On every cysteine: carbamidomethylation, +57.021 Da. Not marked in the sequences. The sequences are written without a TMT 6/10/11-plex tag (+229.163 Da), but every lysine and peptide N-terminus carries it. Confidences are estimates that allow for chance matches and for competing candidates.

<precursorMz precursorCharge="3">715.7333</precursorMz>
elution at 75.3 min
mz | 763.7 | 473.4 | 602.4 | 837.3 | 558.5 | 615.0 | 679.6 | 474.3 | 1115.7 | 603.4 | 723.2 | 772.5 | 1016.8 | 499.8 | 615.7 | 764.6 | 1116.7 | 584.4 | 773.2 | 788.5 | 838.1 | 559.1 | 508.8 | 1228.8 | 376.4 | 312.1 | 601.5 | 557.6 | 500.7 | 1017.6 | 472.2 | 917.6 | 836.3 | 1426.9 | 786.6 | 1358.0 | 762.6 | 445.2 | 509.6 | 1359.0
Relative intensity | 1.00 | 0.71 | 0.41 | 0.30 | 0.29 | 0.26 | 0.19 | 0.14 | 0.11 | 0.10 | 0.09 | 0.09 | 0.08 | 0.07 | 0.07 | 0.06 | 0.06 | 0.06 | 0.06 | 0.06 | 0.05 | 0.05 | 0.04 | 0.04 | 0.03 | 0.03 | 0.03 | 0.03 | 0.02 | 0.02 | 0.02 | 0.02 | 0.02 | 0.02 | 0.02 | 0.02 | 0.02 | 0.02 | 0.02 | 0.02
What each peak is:
  376.4 y1
  473.4 y2
  602.4 y3
  788.5 y5
  917.6 y6
  786.6 b5
  1016.8 b7
  508.8 b7(2+)
  1115.7 b8
  558.5 b8(2+)
  1228.8 b9
  615.0 b9(2+)
  679.6 b10(2+)
  723.2 b11(2+)
  772.5 b12(2+)
  837.3 b13(2+)
  584.4 y3-H2O
  499.8 b7-H2O(2+)
  1426.9 b11-H2O
  763.7 b12-H2O(2+)
  474.3 y2+i
  603.4 y3+i
  1017.6 b7+i
  1116.7 b8+i
Peptide: ALADWTEVLESVEPK
Match confidence: 99%
Modifications: only the fixed ones
Molecular formula: C92[13C]8H159N19[15N]2O30
Mass error: +0.5 ppm
Matched intensity: 89%
Bond coverage: 9 of 14
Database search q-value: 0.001
Protein's organism: Pelagomonas calceolata
Neutral mass: 2144.178 Da
Order not fixed by the main ion series: A1-W5, T6-E7

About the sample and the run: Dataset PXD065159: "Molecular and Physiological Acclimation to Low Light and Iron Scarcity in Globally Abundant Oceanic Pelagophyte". Taxon: Pelagomonas calceolata. The sample: strain: CCMP1756; material: cells; medium: Aquil synthetic seawater; mixed conditions: iron replete, deplete and resupply at high and low light, day and night, plus pooled reference; fraction: 10. The protease used was trypsin. For these measurements the instrument was LTQ Orbitrap Velos and fragmentation was done by CID. Fragment tolerance: 0.5 m/z.